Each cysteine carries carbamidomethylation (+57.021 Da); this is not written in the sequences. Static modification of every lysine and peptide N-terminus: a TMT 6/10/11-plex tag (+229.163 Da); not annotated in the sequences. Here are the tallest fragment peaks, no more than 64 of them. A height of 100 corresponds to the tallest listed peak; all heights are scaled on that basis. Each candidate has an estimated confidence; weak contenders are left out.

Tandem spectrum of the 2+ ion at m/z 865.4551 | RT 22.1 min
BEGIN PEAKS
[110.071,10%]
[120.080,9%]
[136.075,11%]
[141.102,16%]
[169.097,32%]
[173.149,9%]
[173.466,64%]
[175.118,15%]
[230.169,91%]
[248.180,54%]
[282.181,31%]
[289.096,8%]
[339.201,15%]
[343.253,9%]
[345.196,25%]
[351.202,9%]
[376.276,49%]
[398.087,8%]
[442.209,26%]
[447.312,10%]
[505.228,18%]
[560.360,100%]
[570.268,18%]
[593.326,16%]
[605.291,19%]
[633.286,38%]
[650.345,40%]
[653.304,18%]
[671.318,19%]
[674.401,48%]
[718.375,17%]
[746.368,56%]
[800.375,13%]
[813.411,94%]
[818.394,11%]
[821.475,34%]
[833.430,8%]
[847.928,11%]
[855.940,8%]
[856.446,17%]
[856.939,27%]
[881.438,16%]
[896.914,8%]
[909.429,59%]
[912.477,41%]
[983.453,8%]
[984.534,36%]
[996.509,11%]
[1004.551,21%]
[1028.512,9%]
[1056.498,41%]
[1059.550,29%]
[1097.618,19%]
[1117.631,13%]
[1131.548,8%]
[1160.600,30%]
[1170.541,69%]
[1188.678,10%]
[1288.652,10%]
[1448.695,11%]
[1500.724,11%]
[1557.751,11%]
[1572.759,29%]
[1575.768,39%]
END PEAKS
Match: DCQLYFNPSK, 0.99
Monoisotopic mass: 1728.8911 Da | Matched intensity: 49% | Source protein: tRNA pseudouridine(55) synthase (CTHT_0062270, G0SE35) | Position in protein: 27-36 | Taxon: Chaetomium thermophilum | Precursor neutral mass: 1728.896 Da
Explained peaks: 120.08 F immonium | 136.08 Y immonium | 230.17 cleaved tag | 289.10 int CQ | 345.20 b_1 | 376.28 y_1 | 505.23 b_2 | 560.36 y_3 | 605.29 a_3 | 633.29 b_3 | 674.40 y_4 | 718.38 a_4 | 746.37 b_4 | 821.48 y_5 | 856.45 p-H2O 2+ | 856.94 p-NH3 2+ | 881.44 a_5 | 909.43 b_5 | 984.53 y_6 | 1028.51 a_6 | 1056.50 b_6 | 1097.62 y_7 | 1170.54 b_7

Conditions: The sample originates from Thermochaetoides thermophila. Conditions of this sample: strain: CGMCC 3.17990; material: mycelium; medium: CCM medium; time: 3 days growth; temperature: 30, 50 and 55 °C mixed in one TMT set; fraction: 8. The proteins had been digested by trypsin. The instrument was Q Exactive Plus, and the fragmentation method was HCD.